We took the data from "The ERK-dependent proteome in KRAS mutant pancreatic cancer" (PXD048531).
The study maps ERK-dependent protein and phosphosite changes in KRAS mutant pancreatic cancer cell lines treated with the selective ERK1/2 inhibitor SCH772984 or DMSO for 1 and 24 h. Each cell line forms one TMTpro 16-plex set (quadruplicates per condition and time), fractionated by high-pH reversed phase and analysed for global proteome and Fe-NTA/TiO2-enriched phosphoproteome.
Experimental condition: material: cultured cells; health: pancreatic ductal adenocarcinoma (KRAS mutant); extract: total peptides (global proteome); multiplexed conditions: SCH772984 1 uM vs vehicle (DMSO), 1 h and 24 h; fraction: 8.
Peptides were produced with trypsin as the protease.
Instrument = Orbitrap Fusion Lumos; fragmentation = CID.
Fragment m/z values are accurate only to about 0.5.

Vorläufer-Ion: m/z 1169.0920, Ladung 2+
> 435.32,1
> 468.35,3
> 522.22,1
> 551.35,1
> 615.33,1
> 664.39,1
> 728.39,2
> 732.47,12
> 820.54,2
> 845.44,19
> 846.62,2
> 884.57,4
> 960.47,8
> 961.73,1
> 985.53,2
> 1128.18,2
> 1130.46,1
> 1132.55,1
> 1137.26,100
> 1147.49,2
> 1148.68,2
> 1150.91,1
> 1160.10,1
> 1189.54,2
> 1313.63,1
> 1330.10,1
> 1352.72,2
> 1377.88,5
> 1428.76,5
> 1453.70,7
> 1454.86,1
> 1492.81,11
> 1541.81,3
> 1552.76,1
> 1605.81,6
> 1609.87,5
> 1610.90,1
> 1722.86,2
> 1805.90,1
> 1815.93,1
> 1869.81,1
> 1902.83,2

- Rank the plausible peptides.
  (tmtpro)-YM(ox)IGVTYGGDDIPLSPYR
ID confidence: almost certain, 99%

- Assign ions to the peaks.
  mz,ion
435.32,y3
468.35,b1
615.33,b2
728.39,b3
732.47,y6
845.44,y7
846.62,y7 M+1
884.57,b5
960.47,y8
985.53,b6
1189.54,y11
1352.72,y12
1377.88,b10
1453.70,y13
1454.86,y13 M+1
1492.81,b11
1605.81,b12
1609.87,y15
1610.90,y15 M+1
1722.86,y16
1815.93,b14

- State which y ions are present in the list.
  y3, y6, y7, y8, y11, y12, y13, y15 and y16.

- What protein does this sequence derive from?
  Filamin-B (FLNB, O75369), residues 1588 to 1605.

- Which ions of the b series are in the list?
  b1, b2, b3, b5, b6, b10, b11, b12 and b14.